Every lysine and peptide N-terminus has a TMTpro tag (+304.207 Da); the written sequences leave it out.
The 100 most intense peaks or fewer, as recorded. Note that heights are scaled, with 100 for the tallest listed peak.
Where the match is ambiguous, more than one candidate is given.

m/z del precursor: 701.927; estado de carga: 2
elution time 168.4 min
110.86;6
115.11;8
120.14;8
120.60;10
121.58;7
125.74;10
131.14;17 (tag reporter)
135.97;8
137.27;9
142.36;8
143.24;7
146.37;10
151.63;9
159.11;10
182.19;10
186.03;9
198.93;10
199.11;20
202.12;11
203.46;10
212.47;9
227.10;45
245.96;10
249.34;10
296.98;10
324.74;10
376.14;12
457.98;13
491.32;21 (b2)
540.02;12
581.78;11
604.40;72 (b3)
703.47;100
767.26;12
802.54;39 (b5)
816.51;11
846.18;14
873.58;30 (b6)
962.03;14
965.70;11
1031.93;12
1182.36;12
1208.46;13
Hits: {"SVLVVAPEVSV": "highly likely"}
Modifications: only the fixed ones
Molecular formula: C58[13C]7H112N12[15N]2O19
Share of listed intensity explained: 26%
Cleavages seen: 4 of 10
Protein's organism: Mus musculus
Stretches of unproven order: S1-V2, P7-V11

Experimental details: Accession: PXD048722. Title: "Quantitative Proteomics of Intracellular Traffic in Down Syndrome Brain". This one is from Mus musculus. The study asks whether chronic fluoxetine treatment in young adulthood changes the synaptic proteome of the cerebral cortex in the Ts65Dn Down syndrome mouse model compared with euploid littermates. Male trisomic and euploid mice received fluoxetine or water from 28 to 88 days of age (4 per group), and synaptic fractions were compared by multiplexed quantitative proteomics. Experimental condition: strain: Ts65Dn x B6C3F1 offspring; material: cerebral cortex synaptic fraction; extract: Triton-insoluble synaptic fraction. The enzyme used for digestion was trypsin. Spectrometer: Orbitrap Fusion.